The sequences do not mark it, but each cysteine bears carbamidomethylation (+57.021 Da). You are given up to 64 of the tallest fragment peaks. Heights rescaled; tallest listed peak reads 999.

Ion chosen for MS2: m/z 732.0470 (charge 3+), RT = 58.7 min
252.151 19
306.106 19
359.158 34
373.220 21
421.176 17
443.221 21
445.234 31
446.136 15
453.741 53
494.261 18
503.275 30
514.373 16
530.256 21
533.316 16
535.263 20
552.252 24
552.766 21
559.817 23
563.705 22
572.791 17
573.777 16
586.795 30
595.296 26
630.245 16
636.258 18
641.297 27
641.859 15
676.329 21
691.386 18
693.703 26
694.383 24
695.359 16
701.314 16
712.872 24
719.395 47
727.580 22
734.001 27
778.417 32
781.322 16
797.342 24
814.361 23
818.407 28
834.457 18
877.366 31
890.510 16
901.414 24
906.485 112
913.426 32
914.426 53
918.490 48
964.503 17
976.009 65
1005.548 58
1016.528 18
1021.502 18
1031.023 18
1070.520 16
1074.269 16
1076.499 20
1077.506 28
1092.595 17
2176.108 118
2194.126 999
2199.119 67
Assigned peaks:
* 691.386 = y6
* 778.417 = y7
* 906.485 = y8
* 453.741 = y8^2+
* 1005.548 = y9
* 503.275 = y9^2+
* 559.817 = y10^2+
* 719.395 = y13^2+
* 918.490 = y17^2+
* 976.009 = y18^2+
* 693.703 = y19^3+
* 359.158 = b3
* 814.361 = b8
* 913.426 = b9
* 1076.499 = b10
* 595.296 = b11^2+
* 445.234 = y8-NH3^2+
* 797.342 = b8-NH3
* 2194.126 = prec
* 535.263 = int. QSYR
Best hit: DKDGNNLGVYLVQSYRPAGK
Estimated probability: 99%
Theoretical neutral mass: 2193.1178 Da; Explained intensity: 62%; Cleavages seen: 11 of 19; From protein: Ankyrin (Fjoh_4067, A5FCJ6); Location: 357-376; Organism: Flavobacterium johnsoniae; Precursor neutral mass: 2193.119 Da; Residues whose order the peaks leave open: G4-L7, Y15-K20

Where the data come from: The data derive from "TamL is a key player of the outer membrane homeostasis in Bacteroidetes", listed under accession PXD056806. organism=Flavobacterium johnsoniae. Recorded for this sample: medium: CYE medium. Proteins were cut into peptides with trypsin. Measurements were performed with timsTOF Pro as the instrument.